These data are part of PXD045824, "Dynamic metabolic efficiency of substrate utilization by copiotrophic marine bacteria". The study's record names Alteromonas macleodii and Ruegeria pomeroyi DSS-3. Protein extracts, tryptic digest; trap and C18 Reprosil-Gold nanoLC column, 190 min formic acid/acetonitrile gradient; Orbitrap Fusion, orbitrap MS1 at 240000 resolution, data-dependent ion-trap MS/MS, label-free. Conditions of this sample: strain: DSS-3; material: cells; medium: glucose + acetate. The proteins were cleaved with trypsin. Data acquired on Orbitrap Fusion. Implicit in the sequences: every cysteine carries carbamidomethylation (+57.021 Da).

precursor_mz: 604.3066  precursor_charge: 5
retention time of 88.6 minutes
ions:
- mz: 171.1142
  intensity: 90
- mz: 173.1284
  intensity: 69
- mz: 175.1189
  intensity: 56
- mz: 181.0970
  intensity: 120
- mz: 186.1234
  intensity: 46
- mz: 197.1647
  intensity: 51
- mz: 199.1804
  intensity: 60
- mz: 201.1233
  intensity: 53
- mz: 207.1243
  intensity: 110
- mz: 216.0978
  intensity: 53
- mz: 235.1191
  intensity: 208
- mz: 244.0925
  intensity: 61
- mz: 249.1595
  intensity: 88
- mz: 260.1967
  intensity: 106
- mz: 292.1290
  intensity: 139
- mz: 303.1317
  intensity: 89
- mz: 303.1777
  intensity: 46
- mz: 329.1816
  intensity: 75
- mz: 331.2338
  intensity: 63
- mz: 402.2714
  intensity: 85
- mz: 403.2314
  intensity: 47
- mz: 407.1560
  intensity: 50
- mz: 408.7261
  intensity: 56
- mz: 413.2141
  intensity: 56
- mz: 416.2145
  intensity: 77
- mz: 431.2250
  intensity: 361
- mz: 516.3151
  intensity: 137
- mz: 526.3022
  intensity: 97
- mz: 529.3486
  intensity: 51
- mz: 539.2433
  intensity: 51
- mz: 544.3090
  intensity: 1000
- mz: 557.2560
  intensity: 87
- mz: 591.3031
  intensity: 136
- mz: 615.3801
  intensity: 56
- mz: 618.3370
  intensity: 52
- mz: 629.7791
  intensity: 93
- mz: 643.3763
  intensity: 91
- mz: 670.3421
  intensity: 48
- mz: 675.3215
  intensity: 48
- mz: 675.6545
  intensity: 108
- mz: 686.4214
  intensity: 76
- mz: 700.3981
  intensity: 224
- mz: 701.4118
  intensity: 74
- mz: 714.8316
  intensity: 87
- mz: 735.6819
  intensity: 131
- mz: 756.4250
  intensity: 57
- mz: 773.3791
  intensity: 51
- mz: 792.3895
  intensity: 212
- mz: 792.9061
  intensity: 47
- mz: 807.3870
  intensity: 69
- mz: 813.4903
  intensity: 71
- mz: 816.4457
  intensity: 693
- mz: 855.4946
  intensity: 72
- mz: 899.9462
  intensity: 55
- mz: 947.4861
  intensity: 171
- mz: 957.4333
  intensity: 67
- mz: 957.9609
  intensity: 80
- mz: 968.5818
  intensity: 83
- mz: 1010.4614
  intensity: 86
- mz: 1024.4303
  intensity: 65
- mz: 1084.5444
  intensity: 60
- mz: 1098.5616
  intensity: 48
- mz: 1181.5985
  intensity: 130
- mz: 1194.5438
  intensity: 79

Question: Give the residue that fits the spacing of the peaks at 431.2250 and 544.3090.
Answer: The gap is 113.0840, which matches leucine or isoleucine (L/I), residue mass 113.0841.

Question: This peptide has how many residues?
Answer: Length: 29 residues.

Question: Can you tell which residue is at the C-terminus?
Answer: The residue is lysine (K).

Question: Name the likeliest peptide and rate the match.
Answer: KSSGALVGLYQDGKTEMAPHMPTSEAALK
ID confidence: almost certain, 99%

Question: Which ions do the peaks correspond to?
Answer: 260.1967 -> y2; 331.2338 -> y3; 402.2714 -> y4; 816.4457 -> y8; 408.7261 -> y8^2+; 947.4861 -> y9; 1084.5444 -> y10; 1181.5985 -> y11; 591.3031 -> y11^2+; 807.3870 -> y15^2+; 899.9462 -> y17^2+; 735.6819 -> y20^3+; 773.3791 -> y21^3+; 792.3895 -> y22^3+; 431.2250 -> b5; 544.3090 -> b6; 643.3763 -> b7; 700.3981 -> b8; 813.4903 -> b9; 413.2141 -> b5-H2O; 526.3022 -> b6-H2O; 403.2314 -> a5; 516.3151 -> a6; 615.3801 -> a7; 171.1142 -> int. GL; 186.1234 -> int. GK; 207.1243 -> int. PH-CO; 216.0978 -> int. SGA; 235.1191 -> int. PH; 244.0925 -> int. QD; 292.1290 -> int. YQ; 303.1317 -> int. SSGA; 329.1816 -> int. SGAL; 407.1560 -> int. YQD; 416.2145 -> int. GKTE; 557.2560 -> int. PTSEAA

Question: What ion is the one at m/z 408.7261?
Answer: The annotation at m/z 408.7261 is y8^2+, which stands for the last 8 residues (PTSEAALK), charge 2+.

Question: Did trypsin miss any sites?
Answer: Number missed: 2, directly after K1 and K14.

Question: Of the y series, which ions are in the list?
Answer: y2, y3, y4, y8, y9, y10, y11, y15, y17, y20, y21 and y22.